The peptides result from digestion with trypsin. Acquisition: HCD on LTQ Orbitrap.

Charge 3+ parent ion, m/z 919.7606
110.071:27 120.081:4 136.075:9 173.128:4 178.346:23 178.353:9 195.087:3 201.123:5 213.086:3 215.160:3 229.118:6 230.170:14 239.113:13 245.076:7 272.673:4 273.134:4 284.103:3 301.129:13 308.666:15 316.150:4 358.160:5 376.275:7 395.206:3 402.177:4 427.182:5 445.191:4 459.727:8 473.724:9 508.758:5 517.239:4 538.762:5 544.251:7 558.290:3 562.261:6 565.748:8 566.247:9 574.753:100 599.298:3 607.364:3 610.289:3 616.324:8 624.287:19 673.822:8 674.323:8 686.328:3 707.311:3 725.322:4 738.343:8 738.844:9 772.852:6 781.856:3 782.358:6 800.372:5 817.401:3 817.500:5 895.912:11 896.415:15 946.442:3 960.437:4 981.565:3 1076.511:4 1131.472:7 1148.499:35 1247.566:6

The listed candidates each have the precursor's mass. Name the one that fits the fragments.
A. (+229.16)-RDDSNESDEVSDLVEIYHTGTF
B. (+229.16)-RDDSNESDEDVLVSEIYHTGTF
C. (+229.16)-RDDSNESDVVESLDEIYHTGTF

It's C: (+229.16)-RDDSNESDVVESLDEIYHTGTF.

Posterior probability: 99%
Peak identities: y5 at 562.261; y6 at 725.322; b3 at 616.324; b3²⁺ at 308.666; b5 at 817.401; b6 at 946.442; b6²⁺ at 473.724; b7²⁺ at 517.239; b8 at 1148.499; b8²⁺ at 574.753; b9 at 1247.566; b9²⁺ at 624.287; b10²⁺ at 673.822; b11²⁺ at 738.343; b12²⁺ at 781.856; b14²⁺ at 895.912; b15²⁺ at 960.437; y5-H2O at 544.251; y6-H2O at 707.311; b3-NH3 at 599.298; b4-NH3 at 686.328; b5-NH3 at 800.372; b8-NH3 at 1131.472; b8-H2O²⁺ at 565.748; b12-H2O²⁺ at 772.852; SL-CO internal at 173.128; SL internal at 201.123; VE internal at 229.118; HT internal at 239.113; DE internal at 245.076; YH-CO internal at 273.134; YH internal at 301.129; VES internal at 316.150; LDE internal at 358.160; YHT internal at 402.177; ESLD internal at 445.191; imm. H at 110.071; imm. F at 120.081; imm. Y at 136.075; whole tag at 230.170; b8-H2O²⁺ M+1 at 566.247; b10²⁺ M+1 at 674.323; b11²⁺ M+1 at 738.844; b12²⁺ M+1 at 782.358; b14²⁺ M+1 at 896.415